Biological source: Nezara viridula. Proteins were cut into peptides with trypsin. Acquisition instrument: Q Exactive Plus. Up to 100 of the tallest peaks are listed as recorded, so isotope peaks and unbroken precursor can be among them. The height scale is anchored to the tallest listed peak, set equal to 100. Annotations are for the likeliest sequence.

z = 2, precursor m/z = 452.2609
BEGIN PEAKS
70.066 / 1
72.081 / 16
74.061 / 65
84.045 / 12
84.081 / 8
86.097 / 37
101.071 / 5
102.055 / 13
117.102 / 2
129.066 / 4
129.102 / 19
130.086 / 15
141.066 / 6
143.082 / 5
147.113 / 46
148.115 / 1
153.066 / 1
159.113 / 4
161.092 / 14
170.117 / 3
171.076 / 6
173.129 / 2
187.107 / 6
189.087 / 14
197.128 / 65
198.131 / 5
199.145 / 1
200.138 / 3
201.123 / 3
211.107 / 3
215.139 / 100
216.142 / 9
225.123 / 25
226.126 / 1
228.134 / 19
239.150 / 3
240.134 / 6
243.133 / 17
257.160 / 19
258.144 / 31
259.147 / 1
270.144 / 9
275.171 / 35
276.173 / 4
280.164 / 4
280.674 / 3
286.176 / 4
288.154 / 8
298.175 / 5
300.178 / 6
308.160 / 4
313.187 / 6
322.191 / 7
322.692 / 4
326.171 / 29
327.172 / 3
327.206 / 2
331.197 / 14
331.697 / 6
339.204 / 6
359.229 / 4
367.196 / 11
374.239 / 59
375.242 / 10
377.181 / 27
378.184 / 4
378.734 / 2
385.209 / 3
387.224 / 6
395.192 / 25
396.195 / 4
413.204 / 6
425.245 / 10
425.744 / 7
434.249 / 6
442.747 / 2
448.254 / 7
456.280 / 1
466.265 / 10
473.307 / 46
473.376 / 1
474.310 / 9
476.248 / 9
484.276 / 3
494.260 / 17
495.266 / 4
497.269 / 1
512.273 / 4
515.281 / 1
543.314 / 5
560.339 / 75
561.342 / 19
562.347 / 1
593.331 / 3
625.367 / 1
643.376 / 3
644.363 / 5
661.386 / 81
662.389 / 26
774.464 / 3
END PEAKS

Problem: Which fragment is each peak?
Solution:
147.113,y1
275.171,y2
374.239,y3
473.307,y4
560.339,y5
280.674,y5++
661.386,y6
331.197,y6++
774.464,y7
243.133,b2
129.102,y1-H2O
130.086,y1-NH3
257.160,y2-H2O
258.144,y2-NH3
456.280,y4-NH3
543.314,y5-NH3
643.376,y6-H2O
644.363,y6-NH3
322.191,y6-H2O++
378.734,y7-H2O++
225.123,b2-H2O
326.171,b3-H2O
413.204,b4-H2O
512.273,b5-H2O
102.055,a1
215.139,a2
159.113,int. SV-CO
161.092,int. TS-CO
171.076,int. TS-H2O
187.107,int. SV
189.087,int. TS
199.145,int. VV
200.138,int. VQ-CO
228.134,int. VQ
270.144,int. TSV-H2O
286.176,int. SVV
288.154,int. TSV
387.224,int. TSVV
72.081,Imm-V
74.061,Imm-T
84.045,Imm-E-H2O
84.081,Imm-K-NH3
86.097,Imm-L/I
101.071,Imm-Q
148.115,y1 isotope
216.142,a2 isotope
226.126,b2-H2O isotope
259.147,y2-NH3 isotope
276.173,y2 isotope
322.692,y6-H2O++ isotope
327.172,b3-H2O isotope
331.697,y6++ isotope
375.242,y3 isotope
474.310,y4 isotope
561.342,y5 isotope
562.347,y5 2nd isotope
662.389,y6 isotope

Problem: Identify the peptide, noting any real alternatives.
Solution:
  ELTSVVQK: 99%

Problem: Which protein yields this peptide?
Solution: 40S ribosomal protein S3 (NEZAVI_LOCUS4029, A0A9P0GZE3), residues 70 to 77.